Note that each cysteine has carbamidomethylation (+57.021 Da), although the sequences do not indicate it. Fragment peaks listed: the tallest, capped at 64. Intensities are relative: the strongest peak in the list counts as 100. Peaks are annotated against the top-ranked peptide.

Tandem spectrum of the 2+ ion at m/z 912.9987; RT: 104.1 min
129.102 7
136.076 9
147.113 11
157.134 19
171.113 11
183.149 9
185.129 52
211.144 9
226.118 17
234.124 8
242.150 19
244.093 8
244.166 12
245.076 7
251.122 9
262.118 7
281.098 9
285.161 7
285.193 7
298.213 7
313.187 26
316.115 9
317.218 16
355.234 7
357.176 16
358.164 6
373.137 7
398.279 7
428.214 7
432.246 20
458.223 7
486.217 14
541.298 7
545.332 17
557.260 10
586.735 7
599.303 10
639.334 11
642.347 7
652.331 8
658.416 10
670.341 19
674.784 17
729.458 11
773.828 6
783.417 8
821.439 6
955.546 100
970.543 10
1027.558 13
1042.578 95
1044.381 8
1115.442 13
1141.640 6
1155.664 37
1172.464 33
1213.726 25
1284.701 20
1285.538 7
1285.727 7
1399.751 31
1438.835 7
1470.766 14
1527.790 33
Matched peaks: 955.546 y9; 1042.578 y10; 185.129 b2; 1155.664 y11; 1527.790 y15; 313.187 internal-ALGA; 432.246 y4; 1284.701 y12; 242.150 internal-ALG; 157.134 a2; 670.341 b7; 545.332 y5; 357.176 internal-LGAD; 317.218 y3; 1470.766 y14; 147.113 y1; 639.334 internal-PEALID; 171.113 internal-LG; 658.416 y6; 316.115 internal-ADE; 783.417 b8; 652.331 b7-H2O; 244.093 internal-GAD; 298.213 b3; 541.298 b6; 245.076 internal-DE; 355.234 b4; 642.347 a7; 373.137 internal-GADE; 129.102 y1-H2O
Interpretation: IALGADELSPEALIDGIK
Conf.: 99%
Theoretical neutral mass: 1823.9880 Da; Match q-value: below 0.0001; Neutral mass: 1823.983 Da; Residues the ladder does not order: I1-A2, A5-D6, P10-A12, G16-I17

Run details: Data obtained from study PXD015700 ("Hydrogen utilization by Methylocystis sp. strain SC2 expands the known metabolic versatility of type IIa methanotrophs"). Sample from Methylocystis hydrogenophila. Digestion: trypsin. Tandem mass spectra were obtained on Q Exactive.